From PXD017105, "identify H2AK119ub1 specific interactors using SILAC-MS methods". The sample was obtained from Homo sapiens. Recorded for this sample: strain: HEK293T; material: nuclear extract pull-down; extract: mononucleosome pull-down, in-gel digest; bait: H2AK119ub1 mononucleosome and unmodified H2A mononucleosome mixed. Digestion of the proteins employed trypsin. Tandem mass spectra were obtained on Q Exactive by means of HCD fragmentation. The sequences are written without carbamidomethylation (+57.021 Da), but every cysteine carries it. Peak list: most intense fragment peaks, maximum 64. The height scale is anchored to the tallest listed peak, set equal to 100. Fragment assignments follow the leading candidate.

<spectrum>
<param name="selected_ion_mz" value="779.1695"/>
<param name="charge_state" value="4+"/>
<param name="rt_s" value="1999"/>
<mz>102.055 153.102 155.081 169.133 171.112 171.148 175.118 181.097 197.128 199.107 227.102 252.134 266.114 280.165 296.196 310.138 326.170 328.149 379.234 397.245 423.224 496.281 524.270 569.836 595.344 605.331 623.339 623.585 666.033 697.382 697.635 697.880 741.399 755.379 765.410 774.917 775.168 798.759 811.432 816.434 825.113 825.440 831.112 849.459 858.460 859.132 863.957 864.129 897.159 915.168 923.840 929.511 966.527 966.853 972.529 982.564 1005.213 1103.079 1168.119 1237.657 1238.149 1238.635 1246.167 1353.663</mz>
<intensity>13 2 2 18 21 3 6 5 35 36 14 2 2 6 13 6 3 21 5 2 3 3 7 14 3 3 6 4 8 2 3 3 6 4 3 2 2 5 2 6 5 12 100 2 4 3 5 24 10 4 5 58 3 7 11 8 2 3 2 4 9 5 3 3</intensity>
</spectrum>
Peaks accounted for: y(1) +R 175.118; y(9) 982.564; y(10)++ +R 569.836; y(16)++ 863.957; y(18)+++ +LR 666.033; y(20)+++ +PE 741.399; y(22)+++ +TA 798.759; y(23)++ +P 1246.167; y(23)+++ 831.112; y(24)+++ +V 864.129; y(25)+++ +V 897.159; y(26)+++ +P 929.511; y(26)++++ 697.382; y(27)+++ +E 972.529; b(2) +TP 199.107; b(3) +E 328.149; b(5) +PV 524.270; b(6) +V 623.339; y(20)-NH3++ 1103.079; y(23)-NH3++ 1237.657; b(2)-H2O 181.097; b(3)-H2O 310.138; b(6)-H2O 605.331; a(2) 171.112; a(6) 595.344; precursor-NH3++++ 774.917; int PV-CO 169.133; int PV 197.128; int PE 227.102; int PVV 296.196; int EPV 326.170; int VVPT 397.245; int PEPV 423.224; immonium E 102.055; y(26)++++ isotope 697.635; y(26)++++ 2nd isotope 697.880; precursor-NH3++++ isotope 775.168; y(23)-NH3++ isotope 1238.149
Putative peptide: TPEPVVPTAPELRPSTSTDRPVTPKPTSR (good)
Molecular formula: C135H225N39O45; Theoretical neutral mass: 3112.6517 Da; Precursor mass error: -0.9 ppm; Share of listed intensity explained: 83%; Backbone bonds with an ion: 12 of 28; Protein: Mediator of DNA damage checkpoint protein 1 (MDC1, Q14676); Location: 1280-1308; Protein's organism: Homo sapiens; Order taken from the database: T1-P2, T8-A9, P10-E11, L12-R13, P14-D19, P21-S28